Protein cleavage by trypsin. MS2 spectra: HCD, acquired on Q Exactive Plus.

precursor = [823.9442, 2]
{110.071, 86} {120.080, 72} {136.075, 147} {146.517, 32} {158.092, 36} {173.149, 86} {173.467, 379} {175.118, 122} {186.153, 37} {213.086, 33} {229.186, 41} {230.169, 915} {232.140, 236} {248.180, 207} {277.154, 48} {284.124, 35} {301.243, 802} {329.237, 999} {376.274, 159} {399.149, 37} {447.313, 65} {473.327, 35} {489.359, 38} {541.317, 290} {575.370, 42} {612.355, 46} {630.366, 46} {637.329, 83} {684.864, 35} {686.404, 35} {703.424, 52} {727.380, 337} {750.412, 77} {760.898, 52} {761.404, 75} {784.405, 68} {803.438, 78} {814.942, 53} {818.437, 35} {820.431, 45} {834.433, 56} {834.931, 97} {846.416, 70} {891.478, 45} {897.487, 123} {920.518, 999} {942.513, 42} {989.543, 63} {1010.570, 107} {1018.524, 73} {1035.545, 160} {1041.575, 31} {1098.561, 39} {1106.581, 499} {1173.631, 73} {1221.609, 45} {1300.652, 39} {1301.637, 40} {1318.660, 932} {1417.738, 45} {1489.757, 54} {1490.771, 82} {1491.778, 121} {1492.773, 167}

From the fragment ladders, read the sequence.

Precursor m/z = 823.9442, charge = 2+, neutral mass = 1645.874 Da.

y ladder from the C-terminus, baseline water + proton = 19.018:
y1 175.118: +156.100 = R
y2 232.140: +57.022 = G
y ion 637.329: +405.189 = a stretch of undetermined residues
y ion 750.412: +113.083 = L/I
y ion 920.518: +170.106 = possibly A + V, or G + L/I
y ion 1035.545: +115.027 = a mass that would fit D
y ion 1106.581: +71.036 = A
y ion 1221.609: +115.028 = D
y ion 1318.660: +97.051 = P
From the final y ion to the full peptide (MH+): 328.22 = V with the terminal +229.16

b series, N-terminal residue first, counted from a proton (1.007):
b1 329.237: +328.230 = V with the terminal +229.16
b3 541.317: +212.080 = possibly D + P
b4 612.355: +71.038 = A
b5 727.380: +115.025 = a mass that would fit D
b6 784.405: +57.025 = G
b7 897.487: +113.082 = L/I
b8 1010.570: +113.083 = L/I
b9 1173.631: +163.061 = Y

The complement of y 232.140 lies 242.12 from b 1173.631: possibly E + L/I, or N + Q

Sequence with mass gaps: (+229.16)-VPDA[gap 115.025]GLLY[gap 242.12]GR. I and L are not distinguished.

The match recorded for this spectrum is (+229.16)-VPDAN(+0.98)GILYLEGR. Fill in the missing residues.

115.025 = N(+0.98) (calculated 115.027)
242.12 = LE (calculated 242.127)
The peptide's calculated mass is 1645.888 Da.

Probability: 90%
Fragment annotation:
| m/z | ion |
|---|---|
| 329.237 | b1 |
| 920.518 | y8 |
| 1318.660 | y12 |
| 230.169 | cleaved tag |
| 301.243 | a1 |
| 1106.581 | y10 |
| 727.380 | b5 |
| 541.317 | b3 |
| 232.140 | y2 |
| 1035.545 | y9 |
| 136.075 | immonium Y |
| 897.487 | b7 |
| 175.118 | y1 |
| 1010.570 | b8 |
| 637.329 | y5 |
| 750.412 | y6 |
| 1173.631 | b9 |
| 1018.524 | y9-NH3 |
| 784.405 | b6 |
| 814.942 | precursor-H2O^2+ |
| 277.154 | internal LY |
| 612.355 | b4 |
| 1221.609 | y11 |
| 1301.637 | y12-NH3 |
| 1300.652 | y12-H2O |
| 399.149 | internal PDAN(+0.98) |
| 158.092 | y1-NH3 |
| 284.124 | internal PDA |
| 213.086 | internal PD |